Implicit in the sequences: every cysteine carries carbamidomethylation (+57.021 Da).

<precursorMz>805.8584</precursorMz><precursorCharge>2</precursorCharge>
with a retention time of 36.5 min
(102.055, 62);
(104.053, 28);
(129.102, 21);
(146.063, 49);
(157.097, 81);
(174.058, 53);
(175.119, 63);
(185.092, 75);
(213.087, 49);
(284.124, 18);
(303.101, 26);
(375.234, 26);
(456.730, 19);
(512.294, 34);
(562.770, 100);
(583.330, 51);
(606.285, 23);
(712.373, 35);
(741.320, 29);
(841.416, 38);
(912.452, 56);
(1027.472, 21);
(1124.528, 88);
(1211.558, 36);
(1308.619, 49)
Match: (+42.01)-MEPSPDAEEAHTVR
Posterior probability: 99%
Molecular formula: C66H103N19O26S
Calculated monoisotopic mass: 1609.7042 Da
Precursor mass error: -1.2 ppm
Matched intensity: 96%
Backbone bonds with an ion: 12 of 13
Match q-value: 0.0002
From protein: Smoothelin-like protein 2 (Smtnl2, Q8CI12)
Species: Mus musculus
Precursor neutral mass: 1609.702 Da
Residues whose order the peaks leave open: T12-V13
Labelled peaks: y10^2+ at 562.77 | y10 at 1124.53 | int PS-CO at 157.10 | int PS at 185.09 | y1 at 175.12 | E immonium at 102.06 | y8 at 912.45 | b1 at 174.06 | y5 at 583.33 | int PD at 213.09 | y12 at 1308.62 | a1 at 146.06 | y7 at 841.42 | y11 at 1211.56 | y6 at 712.37 | y4 at 512.29 | M immonium at 104.05 | b2 at 303.10 | y3 at 375.23 | y11^2+ at 606.29 | y9 at 1027.47 | y8^2+ at 456.73 | int PDA at 284.12

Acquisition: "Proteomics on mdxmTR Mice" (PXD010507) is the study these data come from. Taxon: Mus musculus. Proteolytic enzyme: trypsin. Measurements were performed with Q Exactive as the instrument.